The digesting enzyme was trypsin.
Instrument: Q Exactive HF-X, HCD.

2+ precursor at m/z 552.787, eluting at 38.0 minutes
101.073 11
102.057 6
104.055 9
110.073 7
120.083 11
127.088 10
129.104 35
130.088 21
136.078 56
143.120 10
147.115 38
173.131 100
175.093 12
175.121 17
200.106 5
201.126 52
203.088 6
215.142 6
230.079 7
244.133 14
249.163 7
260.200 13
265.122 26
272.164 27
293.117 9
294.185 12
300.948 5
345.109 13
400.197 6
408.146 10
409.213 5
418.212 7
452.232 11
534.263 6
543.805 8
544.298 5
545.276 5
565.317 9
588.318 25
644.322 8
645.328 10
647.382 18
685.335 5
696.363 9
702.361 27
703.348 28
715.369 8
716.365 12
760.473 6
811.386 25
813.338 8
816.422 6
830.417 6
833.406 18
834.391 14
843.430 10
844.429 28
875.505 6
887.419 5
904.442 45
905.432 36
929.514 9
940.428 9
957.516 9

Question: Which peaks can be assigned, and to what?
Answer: y1 +R (175.121) | y3 +QD (418.212) | y5 +GL (588.318) | y6 +N (702.361) | y7 +M (833.406) | y8 +A (904.442) | b2 +SI (201.126) | b3 +A (272.164) | y3-H2O (400.197) | y6-NH3 (685.335) | y8-NH3 (887.419) | a2 (173.131) | immonium Q (101.073) | immonium M (104.055)

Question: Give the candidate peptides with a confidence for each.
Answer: {"SIAMNGLQDR": "near certain, 99%"}